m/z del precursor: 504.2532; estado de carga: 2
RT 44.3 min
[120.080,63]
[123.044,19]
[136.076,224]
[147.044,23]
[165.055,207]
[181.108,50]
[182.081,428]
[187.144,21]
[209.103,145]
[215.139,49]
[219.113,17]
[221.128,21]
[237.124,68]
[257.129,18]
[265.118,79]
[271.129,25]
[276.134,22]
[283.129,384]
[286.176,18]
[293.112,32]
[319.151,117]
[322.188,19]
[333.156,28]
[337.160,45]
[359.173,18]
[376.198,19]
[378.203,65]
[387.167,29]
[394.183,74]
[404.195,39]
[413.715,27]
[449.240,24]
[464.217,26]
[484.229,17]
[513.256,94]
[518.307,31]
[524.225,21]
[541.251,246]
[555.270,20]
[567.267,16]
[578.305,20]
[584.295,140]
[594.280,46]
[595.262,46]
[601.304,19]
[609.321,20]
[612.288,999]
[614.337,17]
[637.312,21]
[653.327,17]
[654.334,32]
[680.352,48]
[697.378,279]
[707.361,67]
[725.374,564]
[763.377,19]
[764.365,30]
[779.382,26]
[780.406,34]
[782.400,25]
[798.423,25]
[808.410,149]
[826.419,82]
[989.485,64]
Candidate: HAQGFALTY - high
Calculated mass: 1006.4872 Da | Matched intensity: 83% | Backbone bonds with an ion: 7 of 8 | Protein: Kremen protein 2 (KREMEN2, Q8NCW0) | Residues: 315-323 | Organism: Homo sapiens | Precursor neutral mass: 1006.492 Da
Labelled peaks:
[120.080,63] imm. F
[123.044,19] ?
[136.076,224] imm. Y
[147.044,23] ?
[165.055,207] ?
[181.108,50] a2
[182.081,428] y1
[187.144,21] int. LT-CO
[209.103,145] b2
[215.139,49] int. LT
[219.113,17] int. FA
[221.128,21] ?
[237.124,68] ?
[257.129,18] ?
[265.118,79] y2-H2O
[271.129,25] b5 2+
[276.134,22] int. GFA
[283.129,384] y2
[286.176,18] int. ALT
[293.112,32] ?
[319.151,117] b3-H2O
[322.188,19] ?
[333.156,28] int. QGF
[337.160,45] b3
[359.173,18] ?
[376.198,19] ?
[378.203,65] y3-H2O
[387.167,29] ?
[394.183,74] b4
[404.195,39] int. AQGF
[413.715,27] b8 2+
[449.240,24] y4-H2O
[464.217,26] ?
[484.229,17] ?
[513.256,94] a5
[518.307,31] ?
[524.225,21] b5-NH3
[541.251,246] b5
[555.270,20] ?
[567.267,16] ?
[578.305,20] ?
[584.295,140] a6
[594.280,46] b6-H2O
[595.262,46] b6-NH3
[601.304,19] ?
[609.321,20] ?
[612.288,999] b6
[614.337,17] ?
[637.312,21] ?
[653.327,17] y6-H2O
[654.334,32] ?
[680.352,48] ?
[697.378,279] a7
[707.361,67] b7-H2O
[725.374,564] b7
[763.377,19] ?
[764.365,30] ?
[779.382,26] ?
[780.406,34] ?
[782.400,25] ?
[798.423,25] a8
[808.410,149] b8-H2O
[826.419,82] b8
[989.485,64] ?

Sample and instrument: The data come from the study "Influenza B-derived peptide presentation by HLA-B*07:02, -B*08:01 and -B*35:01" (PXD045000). Taxonomy: Homo sapiens. Conditions of this sample: strain: C1R.B*35:01; material: B-lymphoblastoid cells; genotype: transfected with HLA-B*35:01; treatment: uninfected; extract: HLA class I peptides immunopurified with W6/32 antibody; fraction: pool 9. Digestion: none; peptides measured without protease treatment. Acquired on Q Exactive.